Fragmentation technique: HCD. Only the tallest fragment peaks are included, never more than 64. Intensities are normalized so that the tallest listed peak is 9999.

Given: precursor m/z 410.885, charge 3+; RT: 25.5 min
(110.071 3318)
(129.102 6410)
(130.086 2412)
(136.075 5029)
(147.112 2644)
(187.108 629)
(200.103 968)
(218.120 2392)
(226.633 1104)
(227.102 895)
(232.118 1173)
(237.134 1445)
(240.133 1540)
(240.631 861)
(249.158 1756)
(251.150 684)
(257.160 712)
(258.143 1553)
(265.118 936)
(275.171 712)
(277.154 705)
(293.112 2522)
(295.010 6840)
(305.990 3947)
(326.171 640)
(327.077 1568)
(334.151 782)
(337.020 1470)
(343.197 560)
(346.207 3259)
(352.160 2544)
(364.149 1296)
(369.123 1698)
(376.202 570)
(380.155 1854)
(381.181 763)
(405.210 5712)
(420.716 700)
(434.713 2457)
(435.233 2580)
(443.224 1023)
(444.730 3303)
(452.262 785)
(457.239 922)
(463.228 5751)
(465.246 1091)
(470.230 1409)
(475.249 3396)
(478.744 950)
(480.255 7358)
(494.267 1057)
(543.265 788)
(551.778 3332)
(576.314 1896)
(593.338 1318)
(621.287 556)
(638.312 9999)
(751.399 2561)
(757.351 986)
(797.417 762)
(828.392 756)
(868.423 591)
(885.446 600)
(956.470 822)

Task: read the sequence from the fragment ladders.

For the precursor at m/z 410.885 in charge state 3+, the neutral mass is 1229.633 Da.

Start at 19.018 (water plus a proton) and follow the y series from the C-terminus:
y1 147.112: +128.094 = K
y2 275.171: +128.059 = Q
y3 346.207: +71.036 = A
y4 475.249: +129.042 = E
y5 638.312: +163.063 = Y
y6 751.399: +113.087 = L/I
What is left from the last y ion to MH+: 479.24 = unidentified residues

With a proton (1.007) as the starting point, the b ladder from the N-terminus reads:
b ion 343.197: +342.190 = a gap (could be R + W, in either order)
b ion 480.255: +137.058 = H
b ion 593.338: +113.083 = L/I
b ion 885.446: +292.108 = a gap (could be E + Y, in either order)
Step from the final b ion to the whole peptide (MH+ - H2O): 327.18 = unidentified residues

Result: <342.190>HLYEAQK, incomplete where a mass is shown. L is written for L/I.

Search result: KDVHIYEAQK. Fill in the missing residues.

342.190: KDV, 342.190 by calculation
Its calculated mass is 1229.640 Da, and the precursor gives 1229.633.

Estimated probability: 99%
Assignments: 638.312: y5+ | 480.255: b4+ | 129.102: y1-H2O+ | 463.228: b4-NH3+ | 405.210: prec-NH3+++ | 136.075: imm Y | 475.249: y4+ | 551.778: y9++ | 110.071: imm H | 444.730: y7++ | 346.207: y3+ | 147.112: y1+ | 751.399: y6+ | 352.160: internal DVH | 293.112: internal YE | 434.713: b7-NH3++ | 130.086: y1-NH3+ | 576.314: b5-NH3+ | 249.158: internal IY-CO | 258.143: y2-NH3+ | 237.134: internal VH | 470.230: b8-NH3++ | 593.338: b5+ | 364.149: internal YEA | 232.118: b4-NH3++ | 465.246: internal DVHI | 494.267: y8++ | 443.224: b7++ | 200.103: internal AQ | 478.744: b8++ | 265.118: internal YE-CO | 457.239: y4-H2O+ | 227.102: b2-NH3+ | 240.631: b4++ | 543.265: y9-NH3++ | 452.262: a4+ | 257.160: y2-H2O+ | 275.171: y2+ | 277.154: internal IY | 251.150: internal HI | 326.171: b3-NH3+ | 885.446: b7+ | 868.423: b7-NH3+ | 376.202: y6++ | 343.197: b3+ | 621.287: y5-NH3+